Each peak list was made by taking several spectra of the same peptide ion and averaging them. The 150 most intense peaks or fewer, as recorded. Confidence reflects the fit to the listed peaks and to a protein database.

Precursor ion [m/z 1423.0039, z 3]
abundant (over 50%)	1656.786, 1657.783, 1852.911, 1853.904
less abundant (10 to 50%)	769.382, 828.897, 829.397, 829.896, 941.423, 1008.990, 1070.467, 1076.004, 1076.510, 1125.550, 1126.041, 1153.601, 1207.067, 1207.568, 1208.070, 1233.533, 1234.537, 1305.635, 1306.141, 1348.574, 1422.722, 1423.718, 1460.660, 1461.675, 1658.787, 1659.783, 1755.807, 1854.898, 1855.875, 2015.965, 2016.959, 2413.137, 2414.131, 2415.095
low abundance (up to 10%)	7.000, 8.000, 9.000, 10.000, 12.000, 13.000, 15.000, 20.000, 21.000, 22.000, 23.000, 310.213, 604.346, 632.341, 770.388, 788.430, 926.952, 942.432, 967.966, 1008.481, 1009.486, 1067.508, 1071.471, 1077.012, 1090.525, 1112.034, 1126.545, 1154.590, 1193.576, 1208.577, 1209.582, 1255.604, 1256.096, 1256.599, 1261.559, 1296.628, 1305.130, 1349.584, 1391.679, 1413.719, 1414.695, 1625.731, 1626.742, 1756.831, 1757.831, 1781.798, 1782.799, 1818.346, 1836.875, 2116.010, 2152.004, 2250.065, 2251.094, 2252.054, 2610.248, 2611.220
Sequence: FSLGAGVGVVEHPYKDYDTDVYPVPVIN(+0.98)YEGDN(+0.98)FWFR
Estimated probability: 0.90
Modified residues: deamidation on N28 and deamidation on N33
Chemical formula: C201H276N44O60
Calculated monoisotopic mass: 4265.9898 Da
Protein match: MltA-interacting protein (mipA, P0A908)
Stretches of unproven order: F1-S2, L3-V7, G8-V9, V10-H12, P13-Y14, K15-D18, T19-D20, P25-R37
Marked peaks: 1818.346 [y30++], 2016.959 [y35++], 632.341 [b7], 788.430 [b9], 1153.601 [b12], 1413.719 [b14], 967.966 [b18++], 1076.004 [b20++], 2250.065 [b21], 1125.550 [b21++], 2413.137 [b22], 1207.067 [b22++], 1255.604 [b23++], 1305.130 [b24++], 1836.875 [y15-H2O], 1067.508 [b20-NH3++], 1296.628 [b24-NH3++], 604.346 [a7], 310.213 [internal PVI], 1076.510 [b20++ isotope], 1077.012 [b20++ 2nd isotope], 1126.041 [b21++ isotope], 1126.545 [b21++ 2nd isotope], 1154.590 [b12 isotope], 1207.568 [b22++ isotope], 1208.070 [b22++ 2nd isotope], 1208.577 [b22++ 3rd isotope], 1256.096 [b23++ isotope], 1256.599 [b23++ 2nd isotope], 1305.635 [b24++ isotope], 1306.141 [b24++ 2nd isotope], 2251.094 [b21 isotope], 2414.131 [b22 isotope]

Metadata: Biological source: Escherichia coli. For these spectra the fragmentation method was HCD.